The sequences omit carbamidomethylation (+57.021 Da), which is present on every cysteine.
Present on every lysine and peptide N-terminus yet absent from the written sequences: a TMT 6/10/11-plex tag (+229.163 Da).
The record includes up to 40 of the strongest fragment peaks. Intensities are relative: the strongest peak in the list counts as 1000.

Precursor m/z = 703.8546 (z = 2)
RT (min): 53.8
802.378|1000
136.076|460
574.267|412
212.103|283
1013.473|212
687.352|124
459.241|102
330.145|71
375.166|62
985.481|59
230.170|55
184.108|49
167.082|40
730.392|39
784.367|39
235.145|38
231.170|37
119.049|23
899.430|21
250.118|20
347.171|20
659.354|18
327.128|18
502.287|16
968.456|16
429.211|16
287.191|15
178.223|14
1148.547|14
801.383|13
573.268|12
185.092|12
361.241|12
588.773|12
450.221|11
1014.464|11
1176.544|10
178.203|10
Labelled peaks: 231.170 (y2 +VL) | 287.191 (b1 +G) | 459.241 (b3 +GD) | 574.267 (b4 +D) | 687.352 (b5 +L) | 802.378 (b6 +D) | 899.430 (b7 +P) | 1013.473 (b8 +N) | 1176.544 (b9 +Y) | 784.367 (b6-H2O) | 659.354 (a5) | 985.481 (a8) | 1148.547 (a9) | 184.108 (int(PN-CO)) | 212.103 (int(PN)) | 327.128 (int(DPN)) | 375.166 (int(PNY)) | 136.076 (imm(Y)) | 230.170 (cleaved tag)
Assignment: GGDDLDPNYVL (confident)
Mods: only the fixed ones; Formula: C59[13C]4H96N13[15N]O22; Calculated monoisotopic mass: 1405.6928 Da; Error: +1.3 ppm; Intensity explained: 88%; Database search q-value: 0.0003; Precursor neutral mass: 1405.695 Da; Cleavage: one end was not made by the enzyme

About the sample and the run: Species of origin: Mus musculus. Sample details: run type: fraction series; material: tibialis anterior muscle. The proteins had been digested by trypsin. Mass spectrometer LTQ Orbitrap Elite, fragmentation HCD.